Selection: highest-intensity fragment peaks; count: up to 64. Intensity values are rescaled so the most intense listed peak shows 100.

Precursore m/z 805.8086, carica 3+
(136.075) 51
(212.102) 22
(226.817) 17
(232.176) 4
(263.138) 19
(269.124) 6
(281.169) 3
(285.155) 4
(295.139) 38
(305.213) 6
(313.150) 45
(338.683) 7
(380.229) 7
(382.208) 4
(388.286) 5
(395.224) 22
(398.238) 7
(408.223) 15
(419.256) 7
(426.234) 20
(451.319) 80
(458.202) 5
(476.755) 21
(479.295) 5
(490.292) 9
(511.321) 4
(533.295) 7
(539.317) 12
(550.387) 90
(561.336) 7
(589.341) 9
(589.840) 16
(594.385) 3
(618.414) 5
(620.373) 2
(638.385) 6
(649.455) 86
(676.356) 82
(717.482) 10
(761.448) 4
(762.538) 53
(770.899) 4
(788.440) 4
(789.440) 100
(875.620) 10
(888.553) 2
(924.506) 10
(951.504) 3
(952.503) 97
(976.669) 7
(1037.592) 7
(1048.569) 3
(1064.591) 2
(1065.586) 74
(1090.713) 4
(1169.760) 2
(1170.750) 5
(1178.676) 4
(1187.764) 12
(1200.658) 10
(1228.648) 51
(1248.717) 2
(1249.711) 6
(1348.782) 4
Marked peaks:
ion	m/z
imm Y	136.075
int. PN	212.102
int. PNT-H2O	295.139
intact tag	305.213
int. PNT	313.150
b1	419.256
int. PNTL	426.234
y1	451.319
b2	490.292
int. PNTLI	539.317
y2	550.387
y8²⁺	594.385
int. PNTLIV	638.385
y3	649.455
b4	676.356
a5	761.448
y4	762.538
b5	789.440
y5	875.620
a6	924.506
b6	952.503
y6	976.669
a7	1037.592
b7-NH3	1048.569
b7	1065.586
y7	1090.713
y8-H2O	1169.760
y8	1187.764
a8	1200.658
b8	1228.648
What it could be: {"(+304.21)-NAADLYLYPNTLIVVK(+304.21)": "almost certain"}
Formula: C101[13C]14H185N21[15N]4O30
Error: -1.3 ppm
Intensity explained: 80%
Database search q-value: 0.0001
Residues the ladder does not order: A3-D4

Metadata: Protease: trypsin. The instrument was Orbitrap Fusion Lumos.